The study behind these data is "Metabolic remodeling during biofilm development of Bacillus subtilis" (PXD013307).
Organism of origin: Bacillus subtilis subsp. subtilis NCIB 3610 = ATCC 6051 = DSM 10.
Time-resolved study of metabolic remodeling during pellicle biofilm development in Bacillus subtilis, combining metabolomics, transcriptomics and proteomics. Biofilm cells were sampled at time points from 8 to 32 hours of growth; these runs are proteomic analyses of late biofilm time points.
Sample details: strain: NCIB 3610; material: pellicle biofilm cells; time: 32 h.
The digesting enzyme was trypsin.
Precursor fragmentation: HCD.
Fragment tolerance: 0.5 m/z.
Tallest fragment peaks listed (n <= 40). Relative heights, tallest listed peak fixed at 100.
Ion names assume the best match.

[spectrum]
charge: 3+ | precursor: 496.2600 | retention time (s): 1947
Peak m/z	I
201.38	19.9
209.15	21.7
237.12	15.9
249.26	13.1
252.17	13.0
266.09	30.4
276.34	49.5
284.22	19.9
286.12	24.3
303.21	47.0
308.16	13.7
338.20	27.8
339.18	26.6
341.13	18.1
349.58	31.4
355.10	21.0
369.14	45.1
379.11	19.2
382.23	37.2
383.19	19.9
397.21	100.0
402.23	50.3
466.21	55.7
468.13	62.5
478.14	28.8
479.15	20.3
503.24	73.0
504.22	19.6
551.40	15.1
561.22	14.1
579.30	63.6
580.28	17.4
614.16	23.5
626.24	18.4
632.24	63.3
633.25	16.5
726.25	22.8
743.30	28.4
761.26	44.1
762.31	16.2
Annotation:
- y4²⁺, 252.17
- y2-NH3, 286.12
- y2, 303.21
- b3, 338.20
- y3, 402.23
- b4, 466.21
- y4, 503.24
- y4 M+1, 504.22
- b5-H2O, 561.22
- b5, 579.30
- b5 M+1, 580.28
- y5, 632.24
- y5 M+1, 633.25
- b6, 726.25
- y6, 761.26
- y6 M+1, 762.31
Suggested sequence: TVHQLFEETVQR
Reliability: firm, 99%
Next best: none in contention
PTMs: none
Formula: C65H103N19O21
Monoisotopic mass: 1485.7576 Da
Mass error: +0.4 ppm
Intensity explained: 45%
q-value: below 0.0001
Source protein: Surfactin synthase subunit 2 (srfAB, Q04747)
Position in protein: 2542-2553
Organism: Bacillus subtilis